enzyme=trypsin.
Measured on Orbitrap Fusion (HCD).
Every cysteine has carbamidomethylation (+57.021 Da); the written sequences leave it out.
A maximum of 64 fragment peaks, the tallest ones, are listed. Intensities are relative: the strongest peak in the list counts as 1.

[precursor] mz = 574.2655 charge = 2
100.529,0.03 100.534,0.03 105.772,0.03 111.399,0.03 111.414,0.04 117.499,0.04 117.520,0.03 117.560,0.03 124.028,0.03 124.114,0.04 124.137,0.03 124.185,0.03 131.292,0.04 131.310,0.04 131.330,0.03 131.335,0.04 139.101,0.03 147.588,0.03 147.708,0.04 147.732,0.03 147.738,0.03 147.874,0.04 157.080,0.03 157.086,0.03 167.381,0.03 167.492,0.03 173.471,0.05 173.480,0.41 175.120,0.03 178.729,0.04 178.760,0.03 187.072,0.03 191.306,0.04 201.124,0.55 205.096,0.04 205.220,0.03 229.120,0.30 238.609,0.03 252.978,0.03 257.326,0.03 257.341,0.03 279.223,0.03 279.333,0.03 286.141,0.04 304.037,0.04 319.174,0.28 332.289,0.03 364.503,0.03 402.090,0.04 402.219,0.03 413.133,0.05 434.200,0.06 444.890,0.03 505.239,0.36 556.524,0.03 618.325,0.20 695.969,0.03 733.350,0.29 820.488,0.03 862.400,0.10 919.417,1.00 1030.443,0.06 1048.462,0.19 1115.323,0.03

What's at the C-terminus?
It is arginine (R).

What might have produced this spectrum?
1. VEGEDIADSGR (0.99)

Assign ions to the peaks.
ion	m/z
y1	175.120
int EG	187.072
a2	201.124
b2	229.120
b3	286.141
y3	319.174
y4	434.200
y5	505.239
y6	618.325
y7	733.350
y8	862.400
y9	919.417
y10-18	1030.443
y10	1048.462